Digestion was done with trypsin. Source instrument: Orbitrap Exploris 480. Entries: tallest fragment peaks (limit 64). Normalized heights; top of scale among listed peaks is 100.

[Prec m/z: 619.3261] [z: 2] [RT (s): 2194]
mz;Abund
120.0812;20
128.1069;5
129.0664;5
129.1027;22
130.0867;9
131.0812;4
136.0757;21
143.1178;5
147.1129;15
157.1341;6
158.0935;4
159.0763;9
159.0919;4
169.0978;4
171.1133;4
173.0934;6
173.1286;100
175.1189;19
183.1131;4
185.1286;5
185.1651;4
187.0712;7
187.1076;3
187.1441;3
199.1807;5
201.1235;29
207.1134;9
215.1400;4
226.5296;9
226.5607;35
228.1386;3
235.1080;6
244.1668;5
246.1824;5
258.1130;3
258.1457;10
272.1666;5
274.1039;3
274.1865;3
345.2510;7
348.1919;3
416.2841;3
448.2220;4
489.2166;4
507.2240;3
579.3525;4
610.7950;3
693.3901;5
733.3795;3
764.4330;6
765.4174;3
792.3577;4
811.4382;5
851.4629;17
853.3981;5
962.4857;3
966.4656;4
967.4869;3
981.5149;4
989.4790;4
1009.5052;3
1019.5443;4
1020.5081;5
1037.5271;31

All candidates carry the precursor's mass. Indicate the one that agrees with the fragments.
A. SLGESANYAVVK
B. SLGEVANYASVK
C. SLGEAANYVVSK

Answer: A, SLGESANYAVVK. Series b and y, matched ions: 11 for A, 6 for B and 5 for C.

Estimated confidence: 0.99
Peak identities: y1-H2O at 129.1027, y1-NH3 at 130.0867, int. SA-CO at 131.0812, imm. Y at 136.0757, int. LG-CO at 143.1178, y1 at 147.1129, int. SA at 159.0763, int. LG at 171.1133, a2 at 173.1286, b2-H2O at 183.1131, int. GE at 187.0712, b2 at 201.1235, int. YA-CO at 207.1134, int. YA at 235.1080, y2 at 246.1824, b3 at 258.1457, int. GES at 274.1039, y3 at 345.2510, y4 at 416.2841, int. NYAV at 448.2220, y5 at 579.3525, y6 at 693.3901, y7 at 764.4330, y8 at 851.4629, y9-H2O at 962.4857, y10-NH3 at 1020.5081, y10 at 1037.5271